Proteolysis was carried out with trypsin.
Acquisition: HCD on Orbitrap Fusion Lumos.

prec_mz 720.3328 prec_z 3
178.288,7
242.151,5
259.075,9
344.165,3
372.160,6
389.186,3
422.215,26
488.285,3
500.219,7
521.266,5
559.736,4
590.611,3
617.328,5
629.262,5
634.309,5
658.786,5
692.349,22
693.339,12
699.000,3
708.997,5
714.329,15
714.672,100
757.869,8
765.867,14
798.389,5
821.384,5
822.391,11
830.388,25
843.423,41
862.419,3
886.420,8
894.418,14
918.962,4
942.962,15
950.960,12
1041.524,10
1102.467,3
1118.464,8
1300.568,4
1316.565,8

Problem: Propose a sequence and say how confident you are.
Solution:
#1 [-17.0265]-QM[+15.9949]LQEM[+15.9949]GREPTPEELAER, 99%

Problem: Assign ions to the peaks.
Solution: 843.423 is y_7 | 422.215 is y_7 2+ | 830.388 is y_14 2+ | 692.349 is y_12 2+ | 714.329 is prec-H2O 3+ | 894.418 is y_15 2+ | 765.867 is y_13 2+ | 950.960 is y_16 2+ | 1041.524 is y_9 | 259.075 is b_2 | 1316.565 is b_11 | 1118.464 is b_9 | 500.219 is b_4 | 372.160 is b_3 | 658.786 is b_11 2+ | 629.262 is b_5 | 521.266 is y_9 2+ | 617.328 is y_5 | 634.309 is y_16 3+ | 242.151 is internal-LQ | 798.389 is y_14-CH4SO 2+ | 821.384 is y_14-H2O 2+ | 918.962 is y_16-CH4SO 2+ | 559.736 is b_9 2+ | 488.285 is y_4 | 862.419 is y_15-CH4SO 2+ | 699.000 is prec-CH4SO 3+ | 344.165 is a_3 | 389.186 is internal-M[+15.9949]LQ